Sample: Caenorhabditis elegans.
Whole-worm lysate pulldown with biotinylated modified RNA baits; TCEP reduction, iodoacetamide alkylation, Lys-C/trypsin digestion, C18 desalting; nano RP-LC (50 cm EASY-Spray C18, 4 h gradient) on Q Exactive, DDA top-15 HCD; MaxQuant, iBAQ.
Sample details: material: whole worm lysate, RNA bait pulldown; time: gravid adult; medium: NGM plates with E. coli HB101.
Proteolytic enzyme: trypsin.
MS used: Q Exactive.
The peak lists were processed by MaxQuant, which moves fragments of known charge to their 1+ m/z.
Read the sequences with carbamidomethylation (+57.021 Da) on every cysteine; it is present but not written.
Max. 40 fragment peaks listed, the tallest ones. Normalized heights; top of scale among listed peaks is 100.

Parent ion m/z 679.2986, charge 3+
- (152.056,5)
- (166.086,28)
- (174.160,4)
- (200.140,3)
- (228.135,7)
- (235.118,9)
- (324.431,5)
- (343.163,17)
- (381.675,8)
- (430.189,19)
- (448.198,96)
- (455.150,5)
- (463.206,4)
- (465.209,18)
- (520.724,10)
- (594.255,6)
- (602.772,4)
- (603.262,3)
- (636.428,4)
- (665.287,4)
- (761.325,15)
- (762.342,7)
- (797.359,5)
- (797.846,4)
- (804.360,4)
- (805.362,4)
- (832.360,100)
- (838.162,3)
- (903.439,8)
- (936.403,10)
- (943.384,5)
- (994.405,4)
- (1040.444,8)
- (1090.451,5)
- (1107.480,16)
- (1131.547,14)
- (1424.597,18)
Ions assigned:
y1: 166.086
y9: 1107.480
y10²⁺: 602.772
b3: 448.198
b6: 761.325
b7: 832.360
b8²⁺: 465.209
b14²⁺: 797.359
y9-NH3: 1090.451
y10-NH3²⁺: 594.255
y16-NH3²⁺: 936.403
b3-H2O: 430.189
int. HP: 235.118
int. SDHD: 455.150
int. PISDHD: 665.287
Likeliest peptide: FYHPSEAPPISDHDYNF
Match confidence: strong, 90%
Other contenders: none in contention
Mods: none; Molecular formula: C95H122N22O29; Error: -0.4 ppm; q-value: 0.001; Taxon: Caenorhabditis elegans; Order taken from the database: F1-H3, P4-E6, P9-D14, Y15-N16